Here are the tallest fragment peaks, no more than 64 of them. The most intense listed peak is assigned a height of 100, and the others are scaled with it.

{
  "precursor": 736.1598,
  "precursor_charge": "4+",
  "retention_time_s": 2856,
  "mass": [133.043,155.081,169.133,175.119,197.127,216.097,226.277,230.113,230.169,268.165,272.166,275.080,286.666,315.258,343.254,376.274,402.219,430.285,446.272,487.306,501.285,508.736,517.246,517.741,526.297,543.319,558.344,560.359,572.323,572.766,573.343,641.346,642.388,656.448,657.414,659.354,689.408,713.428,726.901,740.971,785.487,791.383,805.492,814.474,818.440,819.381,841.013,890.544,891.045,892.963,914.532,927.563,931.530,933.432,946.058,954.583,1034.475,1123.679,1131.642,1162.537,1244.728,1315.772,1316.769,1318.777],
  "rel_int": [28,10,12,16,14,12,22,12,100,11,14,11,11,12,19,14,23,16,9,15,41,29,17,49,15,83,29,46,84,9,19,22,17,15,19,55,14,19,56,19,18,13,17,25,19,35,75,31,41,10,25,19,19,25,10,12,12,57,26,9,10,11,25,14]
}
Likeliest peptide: (+229.16)-GDVASC(+57.02)NTQVAEK(+229.16)PVLTAVPGITR [confident]
Explained intensity: 66% | Bond coverage: 19 of 23 | Observed mass: 2940.610 Da
Marked peaks: 133.04 [imm(C(cam))]; 155.08 [PG internal]; 169.13 [PV-28 internal]; 175.12 [y1]; 197.13 [PV internal]; 216.10 [NT internal]; 230.11 [TQ internal]; 230.17 [tag ion]; 268.17 [AVP internal]; 272.17 [y5^2]; 275.08 [C(+57.02)N internal]; 402.22 [b2]; 446.27 [y4]; 487.31 [EK(+229.16) internal]; 501.29 [b3]; 526.30 [y5-17]; 543.32 [y5]; 558.34 [AEK(+229.16) internal]; 572.32 [b4]; 641.35 [b5-18]; 642.39 [y6]; 657.41 [VAEK(+229.16) internal]; 659.35 [b5]; 713.43 [y7]; 740.97 [y12^2]; 805.49 [y13^2]; 814.47 [y8]; 819.38 [b6]; 841.01 [y14^2]; 890.54 [y15^2]; 891.05 [y15^2 isotope]; 927.56 [y9]; 933.43 [b7]; 946.06 [y16-17^2]; 954.58 [y16^2]; 1034.48 [b8]; 1123.68 [y11]; 1162.54 [b9]

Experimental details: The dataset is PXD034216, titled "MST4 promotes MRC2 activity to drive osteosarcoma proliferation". The analysed material came from Homo sapiens. Experimental condition: strain: SaOS-2; material: osteosarcoma cells; tmt mix: MST4 overexpression and empty vector control, three replicates each. The sample was digested using trypsin. Fragmentation: HCD; instrument: Orbitrap Fusion.